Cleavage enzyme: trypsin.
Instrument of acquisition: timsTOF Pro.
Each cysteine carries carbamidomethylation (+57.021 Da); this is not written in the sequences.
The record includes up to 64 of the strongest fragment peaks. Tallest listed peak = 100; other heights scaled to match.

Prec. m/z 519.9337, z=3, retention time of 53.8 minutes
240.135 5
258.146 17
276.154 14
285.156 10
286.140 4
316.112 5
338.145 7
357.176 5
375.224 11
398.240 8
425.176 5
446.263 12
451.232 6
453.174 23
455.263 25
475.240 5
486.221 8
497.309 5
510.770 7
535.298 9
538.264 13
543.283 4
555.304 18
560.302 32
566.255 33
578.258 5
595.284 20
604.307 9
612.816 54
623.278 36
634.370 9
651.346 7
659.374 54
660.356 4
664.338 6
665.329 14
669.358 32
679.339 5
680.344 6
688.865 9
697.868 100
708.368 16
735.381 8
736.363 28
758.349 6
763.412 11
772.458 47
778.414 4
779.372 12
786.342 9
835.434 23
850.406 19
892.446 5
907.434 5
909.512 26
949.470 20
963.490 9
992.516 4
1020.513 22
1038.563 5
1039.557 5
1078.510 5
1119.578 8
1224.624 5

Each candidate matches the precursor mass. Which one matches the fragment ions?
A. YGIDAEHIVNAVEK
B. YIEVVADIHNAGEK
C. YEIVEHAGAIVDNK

YGIDAEHIVNAVEK, labeled A. Ion matches (b and y): 15 for A, 2 for B and 2 for C.

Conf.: 0.99
Fragment matches: y2 +EK at 276.154, y3 +V at 375.224, y4 +A at 446.263, y5 +N at 560.302, y6 +V at 659.374, y7 +I at 772.458, y8 +H at 909.512, y8 2+ at 455.263, y9 +E at 1038.563, y10 2+ +A at 555.304, y11 +D at 1224.624, y11 2+ at 612.816, y12 2+ +I at 669.358, y13 2+ +G at 697.868, b7 at 786.342, y2-H2O at 258.146, y5-NH3 at 543.283, y11-NH3 2+ at 604.307, y12-H2O 2+ at 660.356, y13-H2O 2+ at 688.865, a7 at 758.349, int. VNA at 285.156, int. GID at 286.140, int. DAE at 316.112, int. AEH at 338.145, int. GIDA at 357.176, int. IVNA at 398.240, int. AEHI at 451.232, int. DAEH at 453.174